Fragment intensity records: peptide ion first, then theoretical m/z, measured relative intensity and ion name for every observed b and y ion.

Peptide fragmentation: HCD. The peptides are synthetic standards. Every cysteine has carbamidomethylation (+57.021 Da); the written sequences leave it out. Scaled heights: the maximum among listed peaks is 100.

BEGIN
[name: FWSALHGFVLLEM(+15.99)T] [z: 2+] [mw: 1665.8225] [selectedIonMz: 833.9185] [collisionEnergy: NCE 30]
n	mass	RA	ion
1	120.066	5	y1
2	267.101	95	y2
3	334.155	11	b2
4	396.144	21	y3
5	509.228	6	y4
6	523.266	10	b9^2+
7	579.808	8	b10^2+
8	605.308	9	b5
9	742.367	26	b6
10	799.389	16	b7
11	946.457	46	b8
12	1045.525	77	b9
13	1158.609	100	b10
14	1271.693	57	b11
15	1333.682	7	y12
16	1400.736	48	b12
END

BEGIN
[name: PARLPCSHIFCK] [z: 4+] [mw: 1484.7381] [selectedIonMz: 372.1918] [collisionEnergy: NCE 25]
n	mass	RA	ion
1	147.113	6	y1
2	163.103	2	b3^2+
3	219.645	2	b4^2+
4	284.152	8	y4^2+
5	307.143	11	y2
6	307.157	6	b8^3+
7	325.198	3	b3
8	344.852	1	b9^3+
9	348.187	2	b6^2+
10	350.162	1	y8^3+
11	352.681	3	y5^2+
12	391.703	2	b7^2+
13	393.875	1	b10^3+
14	396.197	2	y6^2+
15	438.282	2	b4
16	439.890	6	y10^3+
17	454.212	41	y3
18	460.232	42	b8^2+
19	463.569	100	y11^3+
20	476.212	3	y7^2+
21	516.774	9	b9^2+
22	524.739	7	y8^2+
23	567.296	12	y4
24	581.281	1	y9^2+
25	590.308	3	b10^2+
26	695.366	2	b6
27	704.355	1	y5
28	782.398	7	b7
29	791.387	1	y6
END

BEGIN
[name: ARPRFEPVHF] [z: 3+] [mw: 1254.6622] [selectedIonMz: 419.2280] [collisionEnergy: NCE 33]
n	mass	RA	ion
1	166.086	27	y1
2	228.146	7	b2
3	241.153	5	b4^2+
4	303.145	19	y2
5	314.688	2	b5^2+
6	379.209	45	b6^2+
7	402.214	1	y3
8	427.735	60	b7^2+
9	477.269	100	b8^2+
10	499.266	3	y4
11	514.769	5	y8^2+
12	545.799	20	b9^2+
13	757.410	2	b6
14	854.463	4	b7
15	953.532	6	b8
END

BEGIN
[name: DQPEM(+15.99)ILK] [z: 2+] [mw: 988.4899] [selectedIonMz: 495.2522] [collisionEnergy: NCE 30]
n	mass	RA	ion
1	147.113	9	y1
2	244.093	35	b2
3	260.197	5	y2
4	373.281	3	y3
5	373.709	32	y6^2+
6	520.316	6	y4
7	649.359	6	y5
8	746.412	100	y6
END

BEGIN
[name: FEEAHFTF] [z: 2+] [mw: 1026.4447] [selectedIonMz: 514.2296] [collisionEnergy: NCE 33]
n	mass	RA	ion
1	166.086	100	y1
2	267.134	36	y2
3	277.118	82	b2
4	307.632	10	b5^2+
5	381.166	5	b6^2+
6	406.161	8	b3
7	551.261	41	y4
8	614.257	87	b5
9	622.298	26	y5
10	751.341	54	y6
11	761.325	18	b6
12	862.373	44	b7
13	880.384	49	y7
END

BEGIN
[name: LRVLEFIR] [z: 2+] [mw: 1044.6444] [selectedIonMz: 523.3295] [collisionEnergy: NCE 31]
n	mass	RA	ion
1	175.119	100	y1
2	270.192	22	b2
3	288.203	6	y2
4	306.197	1	b5^2+
5	369.261	3	b3
6	379.732	6	b6^2+
7	435.271	53	y3
8	436.274	9	b7^2+
9	466.787	13	y7^2+
10	482.345	7	b4
11	564.314	23	y4
12	611.388	65	b5
13	677.398	37	y5
14	758.456	80	b6
15	776.466	99	y6
16	871.540	52	b7
END

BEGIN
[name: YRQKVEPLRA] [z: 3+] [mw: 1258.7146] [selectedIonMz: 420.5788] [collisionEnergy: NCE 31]
n	mass	RA	ion
1	228.650	13	y4^2+
2	246.156	6	y2
3	288.666	5	b4^2+
4	320.172	9	b2
5	338.200	25	b5^2+
6	359.240	6	y3
7	402.722	10	b6^2+
8	448.230	14	b3
9	456.293	100	y4
10	548.833	1	y9^2+
11	576.325	35	b4
12	585.336	41	y5
13	675.394	5	b5
14	684.404	11	y6
15	804.436	4	b6
END